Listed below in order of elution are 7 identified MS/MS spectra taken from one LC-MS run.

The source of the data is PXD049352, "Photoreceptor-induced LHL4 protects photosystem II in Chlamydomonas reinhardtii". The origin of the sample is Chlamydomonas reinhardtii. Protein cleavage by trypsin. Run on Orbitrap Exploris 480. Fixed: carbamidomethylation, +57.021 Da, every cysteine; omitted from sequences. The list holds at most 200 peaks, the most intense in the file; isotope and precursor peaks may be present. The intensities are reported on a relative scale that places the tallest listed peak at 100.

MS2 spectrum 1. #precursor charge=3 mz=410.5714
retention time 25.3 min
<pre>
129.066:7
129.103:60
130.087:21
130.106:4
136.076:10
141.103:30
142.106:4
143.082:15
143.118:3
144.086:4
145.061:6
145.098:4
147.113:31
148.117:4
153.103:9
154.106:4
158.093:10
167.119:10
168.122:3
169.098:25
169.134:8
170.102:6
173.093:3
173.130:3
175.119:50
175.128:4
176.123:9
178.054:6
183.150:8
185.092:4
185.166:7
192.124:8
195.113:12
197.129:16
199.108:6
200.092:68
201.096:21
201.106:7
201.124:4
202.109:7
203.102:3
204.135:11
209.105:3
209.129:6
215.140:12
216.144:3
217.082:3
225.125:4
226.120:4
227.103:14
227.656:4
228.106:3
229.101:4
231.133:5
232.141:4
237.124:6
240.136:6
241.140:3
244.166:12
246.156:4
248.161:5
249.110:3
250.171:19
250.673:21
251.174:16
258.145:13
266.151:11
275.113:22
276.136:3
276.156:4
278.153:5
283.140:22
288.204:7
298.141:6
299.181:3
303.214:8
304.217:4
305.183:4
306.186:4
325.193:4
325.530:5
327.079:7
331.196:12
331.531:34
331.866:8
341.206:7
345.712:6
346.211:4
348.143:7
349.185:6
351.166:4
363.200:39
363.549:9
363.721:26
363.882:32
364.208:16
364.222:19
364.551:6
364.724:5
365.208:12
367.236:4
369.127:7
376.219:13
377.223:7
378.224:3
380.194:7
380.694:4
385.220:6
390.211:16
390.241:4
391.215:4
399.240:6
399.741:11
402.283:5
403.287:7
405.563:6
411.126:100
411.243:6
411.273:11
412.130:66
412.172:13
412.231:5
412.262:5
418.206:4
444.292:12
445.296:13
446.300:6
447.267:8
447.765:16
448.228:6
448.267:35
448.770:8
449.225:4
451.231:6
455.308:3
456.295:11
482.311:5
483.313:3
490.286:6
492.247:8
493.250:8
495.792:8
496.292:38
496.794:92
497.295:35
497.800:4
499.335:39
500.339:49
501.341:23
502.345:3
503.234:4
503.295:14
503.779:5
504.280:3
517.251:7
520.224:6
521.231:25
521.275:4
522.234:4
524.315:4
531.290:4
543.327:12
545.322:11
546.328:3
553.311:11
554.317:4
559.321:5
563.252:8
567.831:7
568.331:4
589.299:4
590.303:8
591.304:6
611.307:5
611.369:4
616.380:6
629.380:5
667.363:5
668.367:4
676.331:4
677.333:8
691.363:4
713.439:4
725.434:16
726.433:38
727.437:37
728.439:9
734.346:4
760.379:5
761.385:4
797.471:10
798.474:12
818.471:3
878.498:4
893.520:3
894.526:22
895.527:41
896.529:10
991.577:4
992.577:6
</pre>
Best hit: AAPPPAPEPVKR (0.90)
Modified residues: none
Precursor error: -0.4 ppm
Interpreted peaks:
175.119: y1+
499.335: y4+
250.171: y4++
725.434: y6+
143.082: b2+
158.093: y1-NH3+
176.123: y1+ isotope
495.792: y9++
303.214: y2+
447.267: y8++
240.136: b3+
402.283: y3+
482.311: y4-NH3+
144.086: b2+ isotope
304.217: y2+ isotope
893.520: y8+

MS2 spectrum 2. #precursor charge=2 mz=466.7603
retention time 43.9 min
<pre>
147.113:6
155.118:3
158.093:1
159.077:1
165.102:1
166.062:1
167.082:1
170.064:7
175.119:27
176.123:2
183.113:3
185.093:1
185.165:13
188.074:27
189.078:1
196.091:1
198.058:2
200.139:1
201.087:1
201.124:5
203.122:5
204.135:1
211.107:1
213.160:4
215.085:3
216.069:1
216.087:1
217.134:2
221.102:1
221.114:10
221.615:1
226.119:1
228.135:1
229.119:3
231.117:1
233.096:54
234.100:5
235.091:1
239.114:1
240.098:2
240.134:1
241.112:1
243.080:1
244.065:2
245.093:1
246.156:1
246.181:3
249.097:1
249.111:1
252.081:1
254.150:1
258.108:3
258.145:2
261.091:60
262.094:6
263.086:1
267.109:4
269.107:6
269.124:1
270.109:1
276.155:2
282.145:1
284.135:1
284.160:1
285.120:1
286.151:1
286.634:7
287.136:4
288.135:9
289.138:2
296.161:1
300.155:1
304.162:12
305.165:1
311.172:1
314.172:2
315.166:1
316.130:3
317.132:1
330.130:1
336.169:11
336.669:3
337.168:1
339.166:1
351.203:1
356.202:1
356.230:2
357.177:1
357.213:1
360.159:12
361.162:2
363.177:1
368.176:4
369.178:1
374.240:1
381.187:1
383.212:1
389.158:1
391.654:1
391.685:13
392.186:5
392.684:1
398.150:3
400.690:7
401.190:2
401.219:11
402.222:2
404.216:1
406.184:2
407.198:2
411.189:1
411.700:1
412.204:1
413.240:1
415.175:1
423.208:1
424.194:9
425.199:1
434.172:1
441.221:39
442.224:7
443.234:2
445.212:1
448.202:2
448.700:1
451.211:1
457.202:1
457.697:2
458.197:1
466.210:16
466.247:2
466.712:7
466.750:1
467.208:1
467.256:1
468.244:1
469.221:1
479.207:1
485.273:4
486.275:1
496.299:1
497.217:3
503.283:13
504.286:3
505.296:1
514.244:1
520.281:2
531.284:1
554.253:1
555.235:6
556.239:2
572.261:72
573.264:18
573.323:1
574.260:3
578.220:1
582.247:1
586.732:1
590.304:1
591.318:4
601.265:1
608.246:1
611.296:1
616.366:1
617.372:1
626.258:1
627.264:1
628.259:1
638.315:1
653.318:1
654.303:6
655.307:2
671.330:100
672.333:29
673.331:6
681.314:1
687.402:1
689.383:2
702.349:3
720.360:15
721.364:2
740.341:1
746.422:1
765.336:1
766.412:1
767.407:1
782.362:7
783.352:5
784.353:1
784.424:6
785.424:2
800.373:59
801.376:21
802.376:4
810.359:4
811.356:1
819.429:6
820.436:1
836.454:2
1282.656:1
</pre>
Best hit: IVEALMEK (0.90)
Modified residues: none
Precursor error: +1.3 ppm
Interpreted peaks:
720.360: y6+
185.165: a2+
819.429: y7+
147.113: y1+
213.160: b2+
591.318: y5+
702.349: y6-H2O+
721.364: y6+ isotope
407.198: y3+
276.155: y2+
258.145: y2-H2O+
520.281: y4+
820.436: y7+ isotope
413.240: b4+
296.161: y5++

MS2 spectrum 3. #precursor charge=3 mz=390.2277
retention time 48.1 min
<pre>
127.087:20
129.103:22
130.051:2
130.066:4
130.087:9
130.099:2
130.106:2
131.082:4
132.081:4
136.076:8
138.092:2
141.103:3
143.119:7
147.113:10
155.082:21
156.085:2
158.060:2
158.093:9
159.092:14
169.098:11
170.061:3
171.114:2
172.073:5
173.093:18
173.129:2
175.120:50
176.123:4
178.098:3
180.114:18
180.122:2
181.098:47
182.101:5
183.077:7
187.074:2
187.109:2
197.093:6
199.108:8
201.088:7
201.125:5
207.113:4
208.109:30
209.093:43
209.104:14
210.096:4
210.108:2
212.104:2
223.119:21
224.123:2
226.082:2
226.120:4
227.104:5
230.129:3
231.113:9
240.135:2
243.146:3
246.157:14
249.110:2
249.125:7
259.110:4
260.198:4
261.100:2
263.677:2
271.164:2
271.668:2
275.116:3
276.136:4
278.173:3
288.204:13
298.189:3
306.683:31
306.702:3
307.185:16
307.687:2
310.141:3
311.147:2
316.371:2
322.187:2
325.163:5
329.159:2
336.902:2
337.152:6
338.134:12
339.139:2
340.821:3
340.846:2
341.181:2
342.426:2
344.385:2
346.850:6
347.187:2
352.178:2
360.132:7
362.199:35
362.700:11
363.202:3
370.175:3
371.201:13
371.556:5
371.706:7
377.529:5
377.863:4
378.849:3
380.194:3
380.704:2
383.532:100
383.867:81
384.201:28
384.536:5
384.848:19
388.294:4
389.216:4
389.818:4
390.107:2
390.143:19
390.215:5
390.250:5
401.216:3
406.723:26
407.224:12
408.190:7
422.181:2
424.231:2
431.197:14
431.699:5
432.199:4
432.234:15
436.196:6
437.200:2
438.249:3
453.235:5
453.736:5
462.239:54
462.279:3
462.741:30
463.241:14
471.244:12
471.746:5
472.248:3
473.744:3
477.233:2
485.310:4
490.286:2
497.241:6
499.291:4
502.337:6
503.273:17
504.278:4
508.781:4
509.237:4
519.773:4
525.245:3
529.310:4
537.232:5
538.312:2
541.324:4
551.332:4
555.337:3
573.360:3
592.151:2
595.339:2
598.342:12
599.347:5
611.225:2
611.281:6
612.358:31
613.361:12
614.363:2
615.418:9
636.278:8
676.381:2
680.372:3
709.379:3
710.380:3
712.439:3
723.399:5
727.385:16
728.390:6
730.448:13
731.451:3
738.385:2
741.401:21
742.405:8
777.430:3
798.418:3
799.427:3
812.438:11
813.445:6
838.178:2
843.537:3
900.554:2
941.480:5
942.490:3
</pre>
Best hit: GPNGLDLNKLK (0.90)
Modified residues: none
Precursor error: +0.1 ppm
Interpreted peaks:
129.103: y1-H2O+
155.082: b2+
127.087: a2+
503.273: b10-NH3++
730.448: y6+
147.113: y1+
130.087: y1-NH3+
615.418: y5+
502.337: y4+
537.232: b6-NH3+
499.291: y9-NH3++
485.310: y4-NH3+
260.198: y2+
388.294: y3+
731.451: y6+ isotope
712.439: y6-H2O+
843.537: y7+
900.554: y8+
156.085: b2+ isotope

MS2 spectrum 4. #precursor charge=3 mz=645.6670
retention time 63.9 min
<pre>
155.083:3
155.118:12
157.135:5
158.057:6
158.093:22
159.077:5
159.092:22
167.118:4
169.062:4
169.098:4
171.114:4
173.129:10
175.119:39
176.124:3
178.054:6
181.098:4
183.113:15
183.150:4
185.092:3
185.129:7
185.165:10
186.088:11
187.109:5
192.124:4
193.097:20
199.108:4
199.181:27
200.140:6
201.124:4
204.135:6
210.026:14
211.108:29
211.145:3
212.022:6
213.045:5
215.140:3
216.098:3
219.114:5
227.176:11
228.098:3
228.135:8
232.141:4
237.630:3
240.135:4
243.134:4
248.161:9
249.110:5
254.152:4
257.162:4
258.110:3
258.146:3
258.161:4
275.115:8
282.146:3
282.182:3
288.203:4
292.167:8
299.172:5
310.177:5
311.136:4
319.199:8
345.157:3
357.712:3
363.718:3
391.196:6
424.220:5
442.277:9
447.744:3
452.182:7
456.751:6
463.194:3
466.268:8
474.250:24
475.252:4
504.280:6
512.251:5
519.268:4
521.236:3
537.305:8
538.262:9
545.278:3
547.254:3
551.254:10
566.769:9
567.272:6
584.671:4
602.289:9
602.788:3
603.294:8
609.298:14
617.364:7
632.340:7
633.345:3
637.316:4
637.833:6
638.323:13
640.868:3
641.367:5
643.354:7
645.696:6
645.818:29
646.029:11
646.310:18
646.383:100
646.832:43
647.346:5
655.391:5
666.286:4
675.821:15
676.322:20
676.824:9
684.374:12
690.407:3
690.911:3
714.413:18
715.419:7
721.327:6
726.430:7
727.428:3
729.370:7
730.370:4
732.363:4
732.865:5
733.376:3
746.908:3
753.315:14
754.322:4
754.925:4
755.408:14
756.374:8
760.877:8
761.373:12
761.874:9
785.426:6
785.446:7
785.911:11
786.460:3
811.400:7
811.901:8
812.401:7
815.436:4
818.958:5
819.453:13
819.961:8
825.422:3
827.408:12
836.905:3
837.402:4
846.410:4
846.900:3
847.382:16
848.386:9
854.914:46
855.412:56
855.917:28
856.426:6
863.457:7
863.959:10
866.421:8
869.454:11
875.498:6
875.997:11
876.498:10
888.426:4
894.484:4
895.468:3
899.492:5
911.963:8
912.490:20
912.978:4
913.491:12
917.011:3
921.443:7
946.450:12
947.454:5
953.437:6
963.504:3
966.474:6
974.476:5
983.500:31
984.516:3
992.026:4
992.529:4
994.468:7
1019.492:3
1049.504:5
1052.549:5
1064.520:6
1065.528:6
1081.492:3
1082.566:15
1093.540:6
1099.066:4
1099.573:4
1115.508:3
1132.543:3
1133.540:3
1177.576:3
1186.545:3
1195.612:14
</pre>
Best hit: LLSTGLFASCRPGASNAGR (0.90)
Modified residues: only the fixed ones
Precursor error: -0.0 ppm
Interpreted peaks:
855.412: y17++ isotope
854.914: y17++
175.119: y1+
855.917: y17++ 2nd isotope
199.181: a2+
158.093: y1-NH3+
676.322: y13++ isotope
675.821: y13++
761.373: y15++ isotope
227.176: b2+
602.289: y12++
761.874: y15++ 2nd isotope
676.824: y13++ 2nd isotope
566.769: y11++
760.877: y15++
811.901: y16++ isotope
811.400: y16++
729.370: y8+
812.401: y16++ 2nd isotope
567.272: y11++ isotope
732.865: y14++ isotope
232.141: y2+
730.370: y8+ isotope
846.410: y17-NH3++
732.363: y14++
1186.545: y12-NH3+
176.124: y1+ isotope
1115.508: y11-NH3+
216.098: int GAS
602.788: y12++ isotope

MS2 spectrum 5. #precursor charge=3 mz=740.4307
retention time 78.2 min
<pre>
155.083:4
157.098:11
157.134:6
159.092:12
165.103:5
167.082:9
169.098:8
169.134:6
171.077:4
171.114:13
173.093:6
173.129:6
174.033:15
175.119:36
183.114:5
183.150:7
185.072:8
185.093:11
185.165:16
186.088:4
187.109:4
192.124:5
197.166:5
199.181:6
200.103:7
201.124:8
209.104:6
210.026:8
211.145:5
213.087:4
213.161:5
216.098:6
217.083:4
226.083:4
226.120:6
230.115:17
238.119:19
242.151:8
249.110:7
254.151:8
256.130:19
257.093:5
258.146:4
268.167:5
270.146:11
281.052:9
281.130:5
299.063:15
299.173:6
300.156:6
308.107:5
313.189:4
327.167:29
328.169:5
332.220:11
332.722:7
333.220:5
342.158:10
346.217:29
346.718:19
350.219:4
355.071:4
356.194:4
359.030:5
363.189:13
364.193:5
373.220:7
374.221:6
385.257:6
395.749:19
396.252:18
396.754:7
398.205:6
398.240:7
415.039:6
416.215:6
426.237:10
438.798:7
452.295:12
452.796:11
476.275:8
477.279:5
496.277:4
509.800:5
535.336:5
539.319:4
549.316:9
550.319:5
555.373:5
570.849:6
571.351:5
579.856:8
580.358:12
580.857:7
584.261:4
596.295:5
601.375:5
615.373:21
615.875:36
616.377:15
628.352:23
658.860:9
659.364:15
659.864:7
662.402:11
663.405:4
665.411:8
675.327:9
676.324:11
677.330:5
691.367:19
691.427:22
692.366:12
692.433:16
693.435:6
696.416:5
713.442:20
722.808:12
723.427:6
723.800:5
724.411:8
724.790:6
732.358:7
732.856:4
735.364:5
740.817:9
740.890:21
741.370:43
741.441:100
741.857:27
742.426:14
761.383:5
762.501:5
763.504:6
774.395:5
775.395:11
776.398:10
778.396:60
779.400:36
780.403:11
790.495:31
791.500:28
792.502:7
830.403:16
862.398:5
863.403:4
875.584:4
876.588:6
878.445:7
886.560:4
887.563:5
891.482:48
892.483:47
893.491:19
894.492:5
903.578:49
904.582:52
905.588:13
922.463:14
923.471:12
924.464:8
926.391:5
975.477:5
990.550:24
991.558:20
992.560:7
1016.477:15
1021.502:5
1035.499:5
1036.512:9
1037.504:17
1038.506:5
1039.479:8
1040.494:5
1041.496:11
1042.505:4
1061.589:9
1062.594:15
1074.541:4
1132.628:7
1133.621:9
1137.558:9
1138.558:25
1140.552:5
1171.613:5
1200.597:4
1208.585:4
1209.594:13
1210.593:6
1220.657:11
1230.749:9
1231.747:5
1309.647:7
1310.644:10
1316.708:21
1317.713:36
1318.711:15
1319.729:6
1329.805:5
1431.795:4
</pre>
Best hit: KILQAHVIPSAAVLSSQLTDK (0.99)
Modified residues: none
Precursor error: +0.8 ppm
Interpreted peaks:
778.396: y7+
904.582: b8+ isotope
903.578: b8+
891.482: y8+
892.483: y8+ isotope
779.400: y7+ isotope
790.495: b7+
327.167: int PSAA
346.217: b6++
791.500: b7+ isotope
990.550: y9+
691.427: b6+
1316.708: y13+
615.373: b12++
991.558: y9+ isotope
691.367: y6+
346.718: b6++ isotope
238.119: int PSA-H2O
893.491: y8+ 2nd isotope
256.130: int PSA
395.749: b7++
396.252: b7++ isotope
230.115: int SAA
692.433: b6+ isotope
363.189: y3+
905.588: b8+ 2nd isotope
692.366: y6+ isotope
452.295: b8++
452.796: b8++ isotope
780.403: y7+ 2nd isotope
426.237: int PSAAV
1061.589: y10+
658.860: y13++
242.151: int AAV
579.856: b11++
476.275: y4+
792.502: b7+ 2nd isotope
992.560: y9+ 2nd isotope
1132.628: y11+
396.754: b7++ 2nd isotope
173.093: y3-H2O++
169.134: b3-H2O++
693.435: b6+ 2nd isotope
416.215: int LSSQ
570.849: b11-H2O++
477.279: y4+ isotope
328.169: int PSAA isotope
364.193: y3+ isotope
894.492: y8+ 3rd isotope
762.501: a7+
571.351: b11-H2O++ isotope
535.336: b10-H2O++
887.563: b8-NH3+ isotope
886.560: b8-NH3+
875.584: a8+
350.219: int HVI
539.319: int PSAAVL
313.189: int LQA

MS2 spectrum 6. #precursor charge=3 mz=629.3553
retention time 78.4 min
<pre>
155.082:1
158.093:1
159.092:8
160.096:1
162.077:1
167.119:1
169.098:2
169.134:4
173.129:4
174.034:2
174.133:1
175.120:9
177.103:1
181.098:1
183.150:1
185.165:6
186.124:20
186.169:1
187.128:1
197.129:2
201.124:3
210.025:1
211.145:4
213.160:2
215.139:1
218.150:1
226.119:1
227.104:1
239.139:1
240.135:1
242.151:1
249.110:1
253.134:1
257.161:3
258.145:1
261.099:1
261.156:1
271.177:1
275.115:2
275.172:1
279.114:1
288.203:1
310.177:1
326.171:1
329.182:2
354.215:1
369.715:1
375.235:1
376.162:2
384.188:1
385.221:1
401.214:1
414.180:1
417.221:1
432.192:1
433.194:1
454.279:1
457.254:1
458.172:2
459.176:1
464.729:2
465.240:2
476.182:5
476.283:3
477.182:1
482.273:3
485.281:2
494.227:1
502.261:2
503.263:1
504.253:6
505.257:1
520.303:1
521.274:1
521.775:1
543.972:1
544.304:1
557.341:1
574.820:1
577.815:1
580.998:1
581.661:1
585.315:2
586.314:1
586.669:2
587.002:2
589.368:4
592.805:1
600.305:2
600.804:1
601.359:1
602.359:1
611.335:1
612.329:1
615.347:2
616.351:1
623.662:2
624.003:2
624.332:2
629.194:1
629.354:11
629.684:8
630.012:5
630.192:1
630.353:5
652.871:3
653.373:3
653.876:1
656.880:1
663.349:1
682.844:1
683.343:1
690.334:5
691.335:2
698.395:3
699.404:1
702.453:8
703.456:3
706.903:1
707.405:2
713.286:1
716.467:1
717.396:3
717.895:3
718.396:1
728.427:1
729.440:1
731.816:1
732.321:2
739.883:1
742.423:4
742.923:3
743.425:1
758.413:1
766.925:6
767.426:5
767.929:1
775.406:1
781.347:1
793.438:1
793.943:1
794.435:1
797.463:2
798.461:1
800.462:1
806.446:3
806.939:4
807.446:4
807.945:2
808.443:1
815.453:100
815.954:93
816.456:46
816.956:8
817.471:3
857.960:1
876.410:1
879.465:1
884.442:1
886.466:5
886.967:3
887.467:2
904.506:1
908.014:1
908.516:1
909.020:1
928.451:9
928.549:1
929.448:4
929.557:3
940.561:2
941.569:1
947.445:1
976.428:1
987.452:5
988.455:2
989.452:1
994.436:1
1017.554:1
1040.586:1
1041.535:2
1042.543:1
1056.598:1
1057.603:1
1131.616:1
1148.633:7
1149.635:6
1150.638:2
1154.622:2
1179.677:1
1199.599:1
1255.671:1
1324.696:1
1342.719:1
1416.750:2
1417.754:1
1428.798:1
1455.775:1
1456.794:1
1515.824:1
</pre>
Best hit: AGKPVERPFSDILTSIR (0.99)
Modified residues: none
Precursor error: +1.0 ppm
Interpreted peaks:
815.453: y14++
815.954: y14++ isotope
816.456: y14++ 2nd isotope
186.124: int GK
629.354: parent+++
175.120: y1+
816.956: y14++ 3rd isotope
702.453: y6+
629.684: parent+++ isotope
1148.633: y10+
766.925: y13++
1149.635: y10+ isotope
767.426: y13++ isotope
173.129: int SI-CO
806.939: y14-NH3++
169.134: int PV-CO
589.368: y5+
807.446: y14-NH3++ isotope
201.124: int SI
476.283: y4+
257.161: b3+
652.871: y11++
482.273: int PVER
717.895: y12++ isotope
817.471: y7+
703.456: y6+ isotope
653.373: y11++ isotope
806.446: y14-H2O++
717.396: y12++
197.129: int PV
807.945: y14-NH3++ 2nd isotope
587.002: y15+++ isotope
586.669: y15+++
169.098: b4-NH3++
1416.750: y12-NH3+
1150.638: y10+ 2nd isotope
543.972: y14+++
544.304: y14+++ isotope
158.093: y1-NH3+
767.929: y13++ 2nd isotope
1417.754: y12-NH3+ isotope
908.014: y16++
215.139: int LT
574.820: y10++
808.443: y14-NH3++ 3rd isotope
904.506: y8+
326.171: int PVE
271.177: y2-NH3+
187.128: int GK isotope
908.516: y16++ isotope
375.235: y3+
909.020: y16++ 2nd isotope
354.215: b4+
288.203: y2+
240.135: b3-NH3+
1515.824: y13-NH3+
1131.616: y10-NH3+
385.221: int VER
653.876: y11++ 2nd isotope
718.396: y12++ 2nd isotope
174.133: int SI-CO isotope
758.413: y13-NH3++
592.805: b11++
369.715: b7++

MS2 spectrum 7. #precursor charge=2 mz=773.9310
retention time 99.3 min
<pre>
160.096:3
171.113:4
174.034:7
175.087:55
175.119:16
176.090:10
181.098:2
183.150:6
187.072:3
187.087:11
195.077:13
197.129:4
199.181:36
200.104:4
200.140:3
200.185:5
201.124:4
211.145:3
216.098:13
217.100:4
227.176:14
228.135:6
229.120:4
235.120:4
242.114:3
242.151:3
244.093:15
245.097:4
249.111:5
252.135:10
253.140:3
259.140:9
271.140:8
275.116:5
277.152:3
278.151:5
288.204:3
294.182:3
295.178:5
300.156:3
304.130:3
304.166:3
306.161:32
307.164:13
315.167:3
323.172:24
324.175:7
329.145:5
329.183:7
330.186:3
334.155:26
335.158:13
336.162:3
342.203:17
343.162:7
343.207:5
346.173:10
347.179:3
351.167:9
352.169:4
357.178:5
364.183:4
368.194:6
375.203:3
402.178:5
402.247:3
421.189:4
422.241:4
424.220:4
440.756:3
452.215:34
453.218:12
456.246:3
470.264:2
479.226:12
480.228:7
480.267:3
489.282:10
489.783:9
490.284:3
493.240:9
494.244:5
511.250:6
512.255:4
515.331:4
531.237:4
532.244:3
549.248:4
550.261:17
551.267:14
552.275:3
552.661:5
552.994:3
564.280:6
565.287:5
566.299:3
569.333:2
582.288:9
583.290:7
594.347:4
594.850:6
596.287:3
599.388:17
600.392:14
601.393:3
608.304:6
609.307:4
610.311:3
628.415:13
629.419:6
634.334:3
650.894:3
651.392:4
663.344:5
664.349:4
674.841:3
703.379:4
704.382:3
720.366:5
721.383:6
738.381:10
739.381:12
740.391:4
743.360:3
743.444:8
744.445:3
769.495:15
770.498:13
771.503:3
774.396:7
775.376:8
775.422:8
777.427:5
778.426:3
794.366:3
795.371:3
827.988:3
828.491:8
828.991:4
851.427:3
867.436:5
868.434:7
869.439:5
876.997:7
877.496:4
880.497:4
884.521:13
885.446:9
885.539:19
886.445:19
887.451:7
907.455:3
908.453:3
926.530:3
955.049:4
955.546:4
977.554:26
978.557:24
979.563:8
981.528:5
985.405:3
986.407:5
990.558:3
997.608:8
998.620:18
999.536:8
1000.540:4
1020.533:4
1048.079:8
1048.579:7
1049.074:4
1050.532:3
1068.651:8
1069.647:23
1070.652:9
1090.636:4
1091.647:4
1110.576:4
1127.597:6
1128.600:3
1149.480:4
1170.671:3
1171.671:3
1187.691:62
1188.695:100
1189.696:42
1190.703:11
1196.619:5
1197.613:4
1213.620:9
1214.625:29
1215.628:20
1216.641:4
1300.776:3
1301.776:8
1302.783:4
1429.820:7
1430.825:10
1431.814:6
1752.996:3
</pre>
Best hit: [Gln->pyro-Glu]-QPAAQAIDGLPTLLR (0.90)
Modified residues: cyclisation to pyroglutamate on the N-terminus
Precursor error: -2.6 ppm
Interpreted peaks:
323.172: a4+
550.261: b6+
599.388: y5+
175.119: y1+
769.495: y7+
600.392: y5+ isotope
884.521: y8+
770.498: y7+ isotope
479.226: b5+
252.135: a3+
351.167: b4+
997.608: y9+
1068.651: y10+
324.175: a4+ isotope
480.228: b5+ isotope
663.344: b7+
352.169: b4+ isotope
664.349: b7+ isotope
771.503: y7+ 2nd isotope
288.204: y2+
253.140: a3+ isotope
601.393: y5+ 2nd isotope
181.098: a2+